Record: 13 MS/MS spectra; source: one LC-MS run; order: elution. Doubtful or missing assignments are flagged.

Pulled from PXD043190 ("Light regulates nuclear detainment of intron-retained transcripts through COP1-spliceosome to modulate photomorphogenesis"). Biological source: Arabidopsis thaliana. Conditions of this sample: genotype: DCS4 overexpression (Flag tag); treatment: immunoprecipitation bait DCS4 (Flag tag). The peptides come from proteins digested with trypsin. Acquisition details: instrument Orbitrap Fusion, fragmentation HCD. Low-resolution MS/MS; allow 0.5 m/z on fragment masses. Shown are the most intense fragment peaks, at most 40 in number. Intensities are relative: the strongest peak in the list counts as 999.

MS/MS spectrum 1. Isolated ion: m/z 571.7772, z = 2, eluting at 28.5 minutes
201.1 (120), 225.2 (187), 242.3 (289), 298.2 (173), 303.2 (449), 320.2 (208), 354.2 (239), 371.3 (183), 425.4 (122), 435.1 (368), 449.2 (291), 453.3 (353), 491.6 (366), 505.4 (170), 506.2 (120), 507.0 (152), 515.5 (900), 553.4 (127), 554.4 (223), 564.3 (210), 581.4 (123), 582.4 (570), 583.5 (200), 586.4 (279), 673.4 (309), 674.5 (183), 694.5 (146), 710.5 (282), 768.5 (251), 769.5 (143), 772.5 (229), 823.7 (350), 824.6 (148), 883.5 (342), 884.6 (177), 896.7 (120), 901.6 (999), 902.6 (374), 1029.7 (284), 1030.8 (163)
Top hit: IKEVSHEWD 99%
Intensity explained: 53%; Backbone bonds with an ion: 8 of 8; Order taken from the database: none
Fragment annotation:
b2-NH3	225.2
b2	242.3
y2	320.2
b3-NH3	354.2
b3	371.3
y3	449.2
b8++	505.4
y8++	515.5
y4	586.4
y5	673.4
b6	694.5
y6	772.5
b7	823.7
b7 13C	824.6
y7	901.6
y7 13C	902.6
y8	1029.7
y8 13C	1030.8

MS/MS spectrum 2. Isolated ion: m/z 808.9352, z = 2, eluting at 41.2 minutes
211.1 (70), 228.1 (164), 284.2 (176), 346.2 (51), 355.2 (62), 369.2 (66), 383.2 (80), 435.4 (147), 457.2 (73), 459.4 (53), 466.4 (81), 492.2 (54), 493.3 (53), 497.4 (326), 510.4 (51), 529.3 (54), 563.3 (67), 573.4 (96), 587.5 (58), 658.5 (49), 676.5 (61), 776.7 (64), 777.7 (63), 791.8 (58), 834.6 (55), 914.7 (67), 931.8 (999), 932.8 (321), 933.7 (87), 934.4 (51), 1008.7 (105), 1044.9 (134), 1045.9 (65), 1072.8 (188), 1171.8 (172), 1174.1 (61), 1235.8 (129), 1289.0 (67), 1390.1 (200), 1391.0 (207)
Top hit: VQTDEIPSAIKPYR 99%
Intensity explained: 59%; Backbone bonds with an ion: 9 of 13; Order taken from the database: V1-Q2, S8-A9, P12-R14
Fragment annotation:
b2-NH3	211.1
b2	228.1
y3	435.4
y8++	466.4
y4	563.3
b5	573.4
y10++	587.5
y5	676.5
y7	834.6
y8-NH3	914.7
y8	931.8
y8 13C	932.8
y9	1044.9
y9 13C	1045.9
y10	1174.1
y11	1289.0
y12	1390.1
y12 13C	1391.0

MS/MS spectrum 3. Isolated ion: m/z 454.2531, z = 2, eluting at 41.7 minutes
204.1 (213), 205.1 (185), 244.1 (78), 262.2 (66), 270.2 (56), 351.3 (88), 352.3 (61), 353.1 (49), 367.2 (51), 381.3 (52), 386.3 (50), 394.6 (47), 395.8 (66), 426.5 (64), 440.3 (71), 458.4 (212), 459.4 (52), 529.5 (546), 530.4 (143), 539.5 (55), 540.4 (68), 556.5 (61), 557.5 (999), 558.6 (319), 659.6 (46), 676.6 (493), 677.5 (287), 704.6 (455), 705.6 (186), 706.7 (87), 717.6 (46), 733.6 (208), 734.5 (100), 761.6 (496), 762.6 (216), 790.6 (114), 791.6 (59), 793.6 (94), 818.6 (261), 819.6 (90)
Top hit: RLTSVFGGA 99%
Intensity explained: 60%; Backbone bonds with an ion: 5 of 8; Order taken from the database: R1-S4
Fragment annotation:
y3	204.1
y4	351.3
b4-H2O	440.3
b4	458.4
b4 13C	459.4
b5-H2O	539.5
b5-NH3	540.4
b5	557.5
b5 13C	558.6
b6	704.6
b6 13C	705.6
a7 or y8-H2O	733.6
b7	761.6
b7 13C	762.6
a8	790.6
b8	818.6
b8 13C	819.6

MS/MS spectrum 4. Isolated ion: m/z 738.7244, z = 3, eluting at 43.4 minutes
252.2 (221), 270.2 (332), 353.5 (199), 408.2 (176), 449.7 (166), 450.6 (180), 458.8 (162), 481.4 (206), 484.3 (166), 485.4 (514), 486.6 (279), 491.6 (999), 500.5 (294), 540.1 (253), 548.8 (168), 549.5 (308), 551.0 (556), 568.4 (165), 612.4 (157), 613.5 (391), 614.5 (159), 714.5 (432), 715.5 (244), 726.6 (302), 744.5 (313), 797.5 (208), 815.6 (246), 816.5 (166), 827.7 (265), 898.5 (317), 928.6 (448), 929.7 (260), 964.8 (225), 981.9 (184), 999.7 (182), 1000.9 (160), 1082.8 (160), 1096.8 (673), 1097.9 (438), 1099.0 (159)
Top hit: TPAASSASAATTTPATLTKPVGVN 90%
Intensity explained: 57%; Backbone bonds with an ion: 10 of 23; Order taken from the database: T1-A3, A4-A9, A10-T11, P20-N24
Fragment annotation:
b3-H2O	252.2
b3	270.2
b11++	458.8
y5	485.4
y10++ or b12-H2O++	500.5
b13-H2O++	551.0
b7-H2O	568.4
y6	613.5
y6 13C	614.5
y7	714.5
y7 13C	715.5
b9	744.5
b10-H2O	797.5
y8	827.7
b11-H2O	898.5
y9	928.6
y9 13C	929.7
y10	999.7
y11	1096.8
y11 13C	1097.9

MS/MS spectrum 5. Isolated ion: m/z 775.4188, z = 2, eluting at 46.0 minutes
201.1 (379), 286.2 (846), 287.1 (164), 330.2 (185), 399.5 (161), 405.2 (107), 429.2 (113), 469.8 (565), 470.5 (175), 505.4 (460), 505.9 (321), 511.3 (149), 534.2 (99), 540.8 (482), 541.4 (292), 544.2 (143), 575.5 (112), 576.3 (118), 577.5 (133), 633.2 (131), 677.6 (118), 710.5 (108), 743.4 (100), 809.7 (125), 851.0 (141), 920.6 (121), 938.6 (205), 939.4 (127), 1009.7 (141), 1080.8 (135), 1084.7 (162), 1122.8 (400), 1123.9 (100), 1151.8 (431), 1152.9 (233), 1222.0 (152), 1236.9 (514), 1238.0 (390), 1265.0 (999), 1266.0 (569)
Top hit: RPQEVGAAEAAALPVA 90%
Intensity explained: 55%; Backbone bonds with an ion: 7 of 15; Order taken from the database: R1-E4, V5-A8, P14-A16
Fragment annotation:
y3	286.2
y4	399.5
b10++	505.4
b4	511.3
b11++	540.8
y6	541.4
b13++	633.2
a7	710.5
b8	809.7
b9-H2O	920.6
b9	938.6
b9 13C	939.4
b10	1009.7
b11	1080.8
b12	1151.8
b12 13C	1152.9
b13	1265.0
b13 13C	1266.0

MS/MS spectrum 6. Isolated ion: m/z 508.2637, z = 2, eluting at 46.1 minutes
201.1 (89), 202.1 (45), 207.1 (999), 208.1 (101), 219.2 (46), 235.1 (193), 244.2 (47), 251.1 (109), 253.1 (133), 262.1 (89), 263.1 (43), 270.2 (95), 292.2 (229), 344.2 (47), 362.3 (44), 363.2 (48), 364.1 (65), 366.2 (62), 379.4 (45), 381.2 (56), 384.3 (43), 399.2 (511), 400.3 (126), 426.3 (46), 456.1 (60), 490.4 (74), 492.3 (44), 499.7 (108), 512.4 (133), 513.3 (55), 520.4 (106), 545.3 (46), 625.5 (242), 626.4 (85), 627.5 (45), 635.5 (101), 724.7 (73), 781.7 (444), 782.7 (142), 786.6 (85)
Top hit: SFGVLIHDQ 99%
Intensity explained: 69%; Backbone bonds with an ion: 6 of 8; Order taken from the database: S1-F2, D8-Q9
Fragment annotation:
a2	207.1
b2	235.1
y2-H2O	244.2
y2	262.1
b3	292.2
y3-H2O	381.2
y3	399.2
y3 13C	400.3
precursor-H2O++	499.7
y4	512.4
y4 13C	513.3
y5	625.5
y5 13C	626.4
y6	724.7
y7	781.7
y7 13C	782.7

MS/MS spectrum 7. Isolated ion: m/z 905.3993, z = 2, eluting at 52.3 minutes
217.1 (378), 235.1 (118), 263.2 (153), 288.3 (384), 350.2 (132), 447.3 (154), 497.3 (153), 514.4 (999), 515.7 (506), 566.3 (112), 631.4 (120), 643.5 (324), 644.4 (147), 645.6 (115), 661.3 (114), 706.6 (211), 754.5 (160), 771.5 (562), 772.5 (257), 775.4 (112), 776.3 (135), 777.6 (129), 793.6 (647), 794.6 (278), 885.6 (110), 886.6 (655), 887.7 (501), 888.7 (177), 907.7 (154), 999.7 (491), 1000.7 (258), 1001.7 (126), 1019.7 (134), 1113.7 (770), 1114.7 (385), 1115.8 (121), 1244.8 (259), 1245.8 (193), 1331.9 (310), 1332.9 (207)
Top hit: TDFDSMNLN(+0.98)QEPEIR 85% / TDFDSMNLNQ(+0.98)EPEIR 10%
Localization is not certain.
Intensity explained: 70%; Backbone bonds with an ion: 10 of 14; Order taken from the database: T1-D2, F3-D4, P12-E13, I14-R15
Fragment annotation for the first candidate:
b2	217.1
y2	288.3
y4-NH3	497.3
y4	514.4
b5	566.3
y5	643.5
y5 13C	644.4
y6-NH3	754.5
y6	771.5
y6 13C	772.5
b7-H2O	793.6
b7-H2O 13C	794.6
y7	886.6
y8	999.7
y8 13C	1000.7
y9	1113.7
y9 13C	1114.7
y10	1244.8
y10 13C	1245.8
y11	1331.9
y11 13C	1332.9

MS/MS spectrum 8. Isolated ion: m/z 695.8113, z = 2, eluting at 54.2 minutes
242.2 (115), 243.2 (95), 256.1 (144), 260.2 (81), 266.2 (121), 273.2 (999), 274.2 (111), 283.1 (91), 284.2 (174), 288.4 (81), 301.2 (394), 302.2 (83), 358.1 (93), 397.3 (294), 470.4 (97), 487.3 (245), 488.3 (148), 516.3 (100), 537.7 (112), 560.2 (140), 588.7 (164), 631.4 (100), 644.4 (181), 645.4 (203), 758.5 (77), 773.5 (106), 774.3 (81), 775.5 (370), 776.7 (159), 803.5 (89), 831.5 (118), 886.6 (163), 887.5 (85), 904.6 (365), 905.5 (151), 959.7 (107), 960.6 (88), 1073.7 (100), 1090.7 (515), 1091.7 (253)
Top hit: NWWEGSAYHQL 99%
Intensity explained: 67%; Backbone bonds with an ion: 7 of 10; Order taken from the database: N1-W2, G5-S6, Q10-L11
Fragment annotation:
y2-H2O	242.2
y2	260.2
a2	273.2
b2-H2O	283.1
b2-NH3	284.2
b2	301.2
y3	397.3
b3-NH3	470.4
b3	487.3
y4	560.2
y5	631.4
y7-NH3	758.5
y7	775.5
b7	831.5
y8-H2O	886.6
y8-H2O 13C	887.5
y8	904.6
y8 13C	905.5
y9	1090.7
y9 13C	1091.7

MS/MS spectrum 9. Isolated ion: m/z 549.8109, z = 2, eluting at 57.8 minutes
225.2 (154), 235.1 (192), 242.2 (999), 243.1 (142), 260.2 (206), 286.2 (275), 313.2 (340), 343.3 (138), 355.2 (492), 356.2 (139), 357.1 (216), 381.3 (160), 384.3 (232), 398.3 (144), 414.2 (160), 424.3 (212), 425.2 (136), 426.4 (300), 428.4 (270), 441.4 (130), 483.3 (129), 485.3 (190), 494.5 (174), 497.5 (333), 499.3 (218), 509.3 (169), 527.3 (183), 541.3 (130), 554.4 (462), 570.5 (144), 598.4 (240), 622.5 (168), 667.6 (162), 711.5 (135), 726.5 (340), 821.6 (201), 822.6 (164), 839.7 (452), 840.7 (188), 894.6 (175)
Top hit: IQLAAGIDGIQ 98%
Intensity explained: 49%; Backbone bonds with an ion: 7 of 10; Order taken from the database: I1-Q2, D8-G9, I10-Q11
Fragment annotation:
b2-NH3	225.2
b2	242.2
y2	260.2
b3	355.2
b3 13C	356.2
a4	398.3
y4-H2O	414.2
b4	426.4
b5	497.5
y5-H2O	527.3
b6	554.4
b7	667.6
b9-H2O	821.6
b9	839.7
b9 13C	840.7

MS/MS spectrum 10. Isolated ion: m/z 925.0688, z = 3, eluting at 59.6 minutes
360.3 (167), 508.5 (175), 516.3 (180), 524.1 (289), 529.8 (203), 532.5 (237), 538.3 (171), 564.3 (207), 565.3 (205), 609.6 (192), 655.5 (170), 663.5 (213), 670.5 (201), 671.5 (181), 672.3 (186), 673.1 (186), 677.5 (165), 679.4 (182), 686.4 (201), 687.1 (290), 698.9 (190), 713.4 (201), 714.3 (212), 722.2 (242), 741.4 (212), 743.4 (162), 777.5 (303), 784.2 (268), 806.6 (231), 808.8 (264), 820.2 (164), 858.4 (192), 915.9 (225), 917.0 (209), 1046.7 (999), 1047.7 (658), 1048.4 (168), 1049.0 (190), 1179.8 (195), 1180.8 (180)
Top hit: GNGGYNRDNRNNDAPGNENGFSGGYR at M+1 30%
Fragment annotation:
b7++	360.3
y13++	663.5
b19+++	677.5
y6	686.4
y7	743.4
y15++	777.5
b15++	808.8

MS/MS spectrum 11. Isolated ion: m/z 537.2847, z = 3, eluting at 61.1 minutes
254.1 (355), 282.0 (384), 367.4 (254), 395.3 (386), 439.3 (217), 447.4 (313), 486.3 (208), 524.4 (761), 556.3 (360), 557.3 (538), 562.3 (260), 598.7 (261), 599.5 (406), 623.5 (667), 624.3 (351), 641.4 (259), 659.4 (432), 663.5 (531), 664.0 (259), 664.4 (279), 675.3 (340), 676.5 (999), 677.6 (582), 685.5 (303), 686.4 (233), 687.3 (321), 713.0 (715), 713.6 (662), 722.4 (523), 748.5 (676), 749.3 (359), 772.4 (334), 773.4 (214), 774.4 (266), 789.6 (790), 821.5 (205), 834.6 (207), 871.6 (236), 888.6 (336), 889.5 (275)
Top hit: DSPLE(-18.01)VVVLNDSGGVK 40% / D(-18.01)SPLEVVVLNDSGGVK 30% / DS(-18.01)PLEVVVLNDSGGVK 15%
Localization is not certain.
Fragment annotation for the first candidate:
y8++ or b4-H2O	395.3
y5	447.4
b5	524.4
y6	562.3
y12++	599.5
b6	623.5
b6 13C	624.3
y7	676.5
y7 13C	677.6
b7	722.4
y8	789.6
b8	821.5
y9	888.6

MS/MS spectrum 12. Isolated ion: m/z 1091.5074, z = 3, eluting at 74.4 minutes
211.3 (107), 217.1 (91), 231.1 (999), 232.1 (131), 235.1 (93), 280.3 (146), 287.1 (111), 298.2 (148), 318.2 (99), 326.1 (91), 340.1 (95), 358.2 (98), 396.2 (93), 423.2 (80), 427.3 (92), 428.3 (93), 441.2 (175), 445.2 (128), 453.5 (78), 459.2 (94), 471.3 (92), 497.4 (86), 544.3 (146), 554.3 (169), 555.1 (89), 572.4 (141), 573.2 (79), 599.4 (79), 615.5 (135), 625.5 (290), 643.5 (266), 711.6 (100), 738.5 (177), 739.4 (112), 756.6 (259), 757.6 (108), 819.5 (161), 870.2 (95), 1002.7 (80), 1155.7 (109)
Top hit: AITGGATALPLSFVPIDDGFEEDHPSTDTSPD 90%
Intensity explained: 51%; Backbone bonds with an ion: 7 of 31; Order taken from the database: A1-A6, P10-H24, P25-T29, P31-D32
Fragment annotation:
y2	231.1
y3	318.2
b6-H2O	453.5
b6	471.3
b7-H2O	554.3
b7	572.4
a8	615.5
b8-H2O	625.5
b8	643.5
b9-H2O	738.5
b9	756.6
b9 13C	757.6
y8	819.5

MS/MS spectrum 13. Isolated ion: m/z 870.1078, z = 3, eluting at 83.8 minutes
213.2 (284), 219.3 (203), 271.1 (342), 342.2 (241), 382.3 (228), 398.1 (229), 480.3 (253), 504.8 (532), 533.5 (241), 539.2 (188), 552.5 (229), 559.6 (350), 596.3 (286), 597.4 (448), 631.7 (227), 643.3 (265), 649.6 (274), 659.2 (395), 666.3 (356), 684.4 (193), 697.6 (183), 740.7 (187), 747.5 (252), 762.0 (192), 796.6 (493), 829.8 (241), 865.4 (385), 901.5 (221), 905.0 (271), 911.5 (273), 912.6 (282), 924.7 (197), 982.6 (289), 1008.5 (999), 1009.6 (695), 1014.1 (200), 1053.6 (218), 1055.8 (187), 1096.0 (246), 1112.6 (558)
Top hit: AVENGPDLSVFVGDLSPDVTDVLLH 90%
Intensity explained: 48%; Backbone bonds with an ion: 9 of 24; Order taken from the database: A1-V10, V12-G13, D14-S16, D21-V22, L23-H25
Fragment annotation:
y3	382.3
y9++	504.8
y5	596.3
b13++	643.3
b7-NH3	666.3
y6	697.6
y14++	740.7
y7	796.6
b9-H2O	865.4
y8	911.5
b10	982.6
y9	1008.5
y9 13C	1009.6
b21-H2O++	1055.8
b11-NH3	1112.6